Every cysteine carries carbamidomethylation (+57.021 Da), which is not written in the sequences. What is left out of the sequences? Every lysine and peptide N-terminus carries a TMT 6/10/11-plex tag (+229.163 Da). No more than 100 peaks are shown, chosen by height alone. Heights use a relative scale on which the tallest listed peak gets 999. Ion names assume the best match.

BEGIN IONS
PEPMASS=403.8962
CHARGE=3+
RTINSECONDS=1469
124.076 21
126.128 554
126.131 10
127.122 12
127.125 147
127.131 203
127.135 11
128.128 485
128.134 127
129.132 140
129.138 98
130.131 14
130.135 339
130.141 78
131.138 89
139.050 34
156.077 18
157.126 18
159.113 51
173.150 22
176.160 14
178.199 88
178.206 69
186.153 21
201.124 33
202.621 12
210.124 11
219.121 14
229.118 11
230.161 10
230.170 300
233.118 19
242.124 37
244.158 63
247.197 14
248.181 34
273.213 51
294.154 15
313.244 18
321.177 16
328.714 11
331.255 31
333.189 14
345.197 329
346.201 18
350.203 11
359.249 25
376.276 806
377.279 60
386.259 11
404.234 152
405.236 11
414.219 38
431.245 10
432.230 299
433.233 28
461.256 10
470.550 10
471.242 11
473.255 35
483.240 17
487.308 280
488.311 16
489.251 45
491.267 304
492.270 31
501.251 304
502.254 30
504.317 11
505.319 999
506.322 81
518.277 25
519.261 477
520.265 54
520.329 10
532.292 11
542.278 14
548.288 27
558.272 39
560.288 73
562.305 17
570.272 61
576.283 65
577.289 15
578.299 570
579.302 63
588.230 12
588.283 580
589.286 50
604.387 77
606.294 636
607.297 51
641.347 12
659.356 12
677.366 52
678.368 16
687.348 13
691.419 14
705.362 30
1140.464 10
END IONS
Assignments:
- y2, 505.319
- y1, 376.276
- b4, 606.294
- b4-H2O, 588.283
- a4, 578.299
- tag reporter, 126.128
- tag reporter, 128.128
- b3, 519.261
- tag reporter, 130.135
- b1, 345.197
- a3, 491.267
- b3-H2O, 501.251
- intact tag, 230.170
- b2, 432.230
- y2-H2O, 487.308
- tag reporter, 127.131
- tag reporter, 127.125
- tag reporter, 129.132
- tag reporter, 128.134
- tag reporter, 129.138
- tag reporter, 131.138
- y2 13C, 506.322
- tag reporter, 130.141
- y3, 604.387
- a4 13C, 579.302
- y2-H2O++, 244.158
- y1 13C, 377.279
- b3 13C, 520.265
- a5, 677.366
- b4 13C, 607.297
- b4-H2O 13C, 589.286
- b2-H2O, 414.219
- internal VE-CO, 201.124
- a3 13C, 492.270
- b5, 705.362
- b3-H2O 13C, 502.254
- b2 13C, 433.233
- y1-NH3, 359.249
- b1 13C, 346.201
- y2-H2O 13C, 488.311
- a5 13C, 678.368
- tag reporter, 130.131
- y4, 691.419
- b5-H2O, 687.348
- tag reporter, 127.122
- tag reporter, 127.135
- internal VE, 229.118
- tag reporter, 126.131
Best hit: DSSSVEK 99%
Formula: C45[13C]8H90N10[15N]2O19
Theoretical neutral mass: 1208.6654 Da
Cleavages seen: 6 of 6
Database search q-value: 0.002
Protein match: Heterogeneous nuclear ribonucleoprotein A/B (Hnrnpab, Q99020)
Organism: Mus musculus
Order taken from the database: none

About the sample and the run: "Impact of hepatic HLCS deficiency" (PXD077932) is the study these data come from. The sample was taken from Mus musculus. Experimental condition: run type: fraction series; material: liver; genotype: Hlcs floxed; time: 24 h fasted; tmt mix: eGFP-injected control and iCre-injected Hlcs liver knockout; fraction: 21. Enzyme: trypsin. Data were collected with HCD fragmentation on Orbitrap Fusion Lumos.